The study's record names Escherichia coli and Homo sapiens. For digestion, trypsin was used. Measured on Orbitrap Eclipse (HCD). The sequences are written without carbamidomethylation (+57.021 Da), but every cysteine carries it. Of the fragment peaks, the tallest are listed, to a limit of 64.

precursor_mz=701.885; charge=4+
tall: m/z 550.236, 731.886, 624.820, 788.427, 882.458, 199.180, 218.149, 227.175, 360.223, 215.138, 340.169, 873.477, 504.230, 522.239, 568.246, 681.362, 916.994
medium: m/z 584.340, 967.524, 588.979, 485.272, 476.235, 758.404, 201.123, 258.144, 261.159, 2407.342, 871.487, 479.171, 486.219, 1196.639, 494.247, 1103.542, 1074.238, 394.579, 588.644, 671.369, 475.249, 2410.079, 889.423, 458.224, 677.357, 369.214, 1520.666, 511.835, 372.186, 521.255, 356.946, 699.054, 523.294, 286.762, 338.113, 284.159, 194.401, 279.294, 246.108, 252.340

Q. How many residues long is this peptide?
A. Length: 29 residues.

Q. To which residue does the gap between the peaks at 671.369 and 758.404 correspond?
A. Here the gap is 87.035, a match for serine (S) with its residue mass of 87.032.

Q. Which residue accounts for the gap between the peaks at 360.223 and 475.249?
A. Taking the difference yields 115.026, in agreement with aspartate (D), residue mass 115.027.

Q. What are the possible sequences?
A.
1. AGKDLVSSLTSGLLTIGDRFGGALDAAAK - 99%

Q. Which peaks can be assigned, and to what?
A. y2-NH3 at 201.123, y2 at 218.149, internal-TSG at 246.108, internal-SGL at 258.144, b6-NH3^2 at 284.159, y4 at 360.223, b4 at 372.186, y5-NH3 at 458.224, y5 at 475.249, b5 at 485.272, b6 at 584.340, y13^2 at 624.820, b7 at 671.369, y14^2 at 681.362, y15^2 at 731.886, b8 at 758.404, y16^2 at 788.427, b9 at 871.487, y18^2 at 873.477, y19^2 at 916.994, y20^2 at 967.524

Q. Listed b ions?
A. b4, b5, b6, b7, b8 and b9.

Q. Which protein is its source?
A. ATP-citrate synthase (ACLY, P53396, Homo sapiens), residues 916 to 944.